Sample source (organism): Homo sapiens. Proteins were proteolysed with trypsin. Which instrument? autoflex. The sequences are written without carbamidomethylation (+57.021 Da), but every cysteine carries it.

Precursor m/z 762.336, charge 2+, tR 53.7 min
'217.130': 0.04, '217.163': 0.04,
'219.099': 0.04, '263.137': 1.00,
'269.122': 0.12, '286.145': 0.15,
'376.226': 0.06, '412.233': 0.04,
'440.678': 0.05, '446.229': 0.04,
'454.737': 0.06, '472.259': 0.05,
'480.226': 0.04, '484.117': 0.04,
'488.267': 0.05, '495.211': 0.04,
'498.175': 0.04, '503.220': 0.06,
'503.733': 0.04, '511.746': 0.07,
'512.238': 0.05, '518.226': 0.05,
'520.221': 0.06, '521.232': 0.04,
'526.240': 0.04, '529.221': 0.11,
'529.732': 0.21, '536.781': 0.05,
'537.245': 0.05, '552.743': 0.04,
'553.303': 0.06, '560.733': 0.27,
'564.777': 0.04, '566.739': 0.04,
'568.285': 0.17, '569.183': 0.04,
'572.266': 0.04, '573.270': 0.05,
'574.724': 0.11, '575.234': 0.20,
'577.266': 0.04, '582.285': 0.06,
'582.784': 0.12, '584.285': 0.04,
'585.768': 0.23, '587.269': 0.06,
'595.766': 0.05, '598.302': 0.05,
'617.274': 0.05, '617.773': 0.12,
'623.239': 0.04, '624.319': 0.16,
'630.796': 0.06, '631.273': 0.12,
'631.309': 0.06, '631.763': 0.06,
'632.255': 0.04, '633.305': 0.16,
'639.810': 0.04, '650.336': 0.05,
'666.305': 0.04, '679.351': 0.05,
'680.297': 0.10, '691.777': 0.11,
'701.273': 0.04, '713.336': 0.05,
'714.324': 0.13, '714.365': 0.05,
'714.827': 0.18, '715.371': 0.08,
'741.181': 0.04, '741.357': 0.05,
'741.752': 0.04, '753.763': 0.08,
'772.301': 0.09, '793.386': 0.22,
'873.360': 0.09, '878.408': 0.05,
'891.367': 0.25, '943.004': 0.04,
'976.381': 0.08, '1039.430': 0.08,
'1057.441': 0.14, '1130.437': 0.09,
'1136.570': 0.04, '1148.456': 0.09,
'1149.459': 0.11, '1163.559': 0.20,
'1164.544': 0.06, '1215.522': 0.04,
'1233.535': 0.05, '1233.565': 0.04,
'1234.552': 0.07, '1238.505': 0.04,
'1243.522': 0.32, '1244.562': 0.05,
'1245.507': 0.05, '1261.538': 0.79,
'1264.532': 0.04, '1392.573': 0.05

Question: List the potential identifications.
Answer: ERPGLGS(ph)NPCIPF
Probability correct: 99%

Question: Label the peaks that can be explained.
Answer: 263.14: y2; 376.23: y3; 633.31: y5; 1238.51: y11; 553.30: b5; 891.37: b8; 1148.46: b10; 574.72: b10++; 1261.54: b11; 631.27: b11++; 269.12: b2-NH3; 679.35: b7-H3PO4; 793.39: b8-H3PO4; 873.36: b8-H2O; 1130.44: b10-H2O; 1163.56: b11-H3PO4; 1243.52: b11-H2O; 582.29: b11-H3PO4++; 1233.54: a11; 1149.46: b10 13C

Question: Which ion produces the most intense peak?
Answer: m/z 263.137 corresponds to y2, i.e. the last 2 residues (PF), charge 1+.

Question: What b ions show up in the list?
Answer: b5, b8, b10 and b11.

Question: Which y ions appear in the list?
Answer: y2, y3, y5 and y11.

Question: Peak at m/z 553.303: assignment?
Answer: m/z 553.303 is b5: the first 5 residues (ERPGL), charge 1+.